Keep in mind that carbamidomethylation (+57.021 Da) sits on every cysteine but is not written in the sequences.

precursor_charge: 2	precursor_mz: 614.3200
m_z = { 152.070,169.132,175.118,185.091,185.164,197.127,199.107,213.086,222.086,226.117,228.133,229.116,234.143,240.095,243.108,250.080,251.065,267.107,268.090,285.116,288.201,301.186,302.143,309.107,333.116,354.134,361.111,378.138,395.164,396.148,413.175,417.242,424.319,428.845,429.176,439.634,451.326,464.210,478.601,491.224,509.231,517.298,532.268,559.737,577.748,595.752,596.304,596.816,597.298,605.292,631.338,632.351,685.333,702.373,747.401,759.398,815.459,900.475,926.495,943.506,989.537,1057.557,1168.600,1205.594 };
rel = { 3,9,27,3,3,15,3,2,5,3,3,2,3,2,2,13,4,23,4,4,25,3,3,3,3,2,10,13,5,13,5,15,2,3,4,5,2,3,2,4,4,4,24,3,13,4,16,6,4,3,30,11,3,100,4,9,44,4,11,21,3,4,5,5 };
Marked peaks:
175.118,y1 +R
288.201,y2 +I
417.242,y3 +E
532.268,y4 +D
631.338,y5 +V
702.373,y6 +A
815.459,y7 +I
943.506,y8 +Q
1057.557,y9 +N
285.116,b2 +[Acetyl]-QN
413.175,b3 +Q
597.298,b5 +IA
926.495,y8-NH3
267.107,b2-H2O
268.090,b2-NH3
395.164,b3-H2O
396.148,b3-NH3
509.231,b4-NH3
243.108,int NQ
What it could be:
- [Acetyl]-QNQIAVDEIR (99%)
Chemical formula: C51H86N16O19; Bond coverage: 9 of 9; Organism: Homo sapiens; Residues whose order the peaks leave open: none

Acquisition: Biological source: Homo sapiens. Sample details: material: monocyte culture supernatant (secretome); method: SDS-PAGE in-gel digest, nanoLC-MS/MS Q Exactive HCD, label-free. Cleavage enzyme: trypsin. Fragmentation was done with HCD.